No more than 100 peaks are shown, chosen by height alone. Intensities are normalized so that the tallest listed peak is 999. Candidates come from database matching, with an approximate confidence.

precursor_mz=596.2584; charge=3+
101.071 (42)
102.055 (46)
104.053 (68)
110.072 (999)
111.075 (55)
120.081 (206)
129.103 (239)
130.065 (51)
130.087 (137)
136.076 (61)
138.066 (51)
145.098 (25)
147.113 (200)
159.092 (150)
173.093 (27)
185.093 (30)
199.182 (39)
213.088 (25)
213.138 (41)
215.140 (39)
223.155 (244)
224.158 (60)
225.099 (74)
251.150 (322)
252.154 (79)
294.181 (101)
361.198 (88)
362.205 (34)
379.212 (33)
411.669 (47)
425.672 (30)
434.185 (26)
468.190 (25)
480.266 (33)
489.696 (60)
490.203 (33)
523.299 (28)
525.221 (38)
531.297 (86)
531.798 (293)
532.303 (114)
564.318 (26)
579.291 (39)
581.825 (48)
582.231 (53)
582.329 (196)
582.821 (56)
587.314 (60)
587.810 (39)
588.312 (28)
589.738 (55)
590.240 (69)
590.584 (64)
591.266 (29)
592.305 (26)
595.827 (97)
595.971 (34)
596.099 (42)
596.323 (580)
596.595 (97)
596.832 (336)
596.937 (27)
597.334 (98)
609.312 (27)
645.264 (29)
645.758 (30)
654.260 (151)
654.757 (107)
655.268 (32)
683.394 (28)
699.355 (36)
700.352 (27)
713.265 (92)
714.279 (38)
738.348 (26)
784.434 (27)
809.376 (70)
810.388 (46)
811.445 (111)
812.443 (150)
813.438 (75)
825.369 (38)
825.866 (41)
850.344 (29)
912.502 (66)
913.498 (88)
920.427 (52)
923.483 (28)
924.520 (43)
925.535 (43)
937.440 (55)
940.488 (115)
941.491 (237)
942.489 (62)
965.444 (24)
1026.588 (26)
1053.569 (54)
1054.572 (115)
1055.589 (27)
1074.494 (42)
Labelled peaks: 147.113 y1 | 294.181 y2 | 480.266 y3 | 609.312 y4 | 738.348 y5 | 809.376 y6 | 937.440 y7 | 1074.494 y8 | 825.369 y13++ | 225.099 b2 | 468.190 b4 | 582.231 b5 | 713.265 b6 | 850.344 b7 | 425.672 b7++ | 489.696 b8++ | 525.221 b9++ | 589.738 b10++ | 654.260 b11++ | 129.103 y1-H2O | 130.087 y1-NH3 | 920.427 y7-NH3 | 645.264 b11-H2O++ | 645.758 b11-NH3++ | 590.584 p-NH3+++ | 101.071 imm Q | 102.055 imm E | 104.053 imm M | 110.072 imm H | 120.081 imm F | 159.092 imm W | 111.075 imm H iso1 | 590.240 b10++ iso1 | 654.757 b11++ iso1 | 825.866 y13++ iso1
Call: HSDQNMHQAEEWFK
Est. probability: 99%
Molecular formula: C77H107N23O25S
Theoretical neutral mass: 1785.7529 Da
Error: +0.3 ppm
Observed mass: 1785.753 Da
Peptide ends: one end was not made by the enzyme
Order not shown by the fragments: D3-Q4

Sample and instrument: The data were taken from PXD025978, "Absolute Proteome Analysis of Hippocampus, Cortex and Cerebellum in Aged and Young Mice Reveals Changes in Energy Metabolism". The sample was taken from Mus musculus. Recorded for this sample: strain: C57BL/10J; extract: SDS lysate, MED FASP LysC and trypsin digest. Peptides were produced with trypsin as the protease. Instrument: Q Exactive HF; fragmentation: HCD.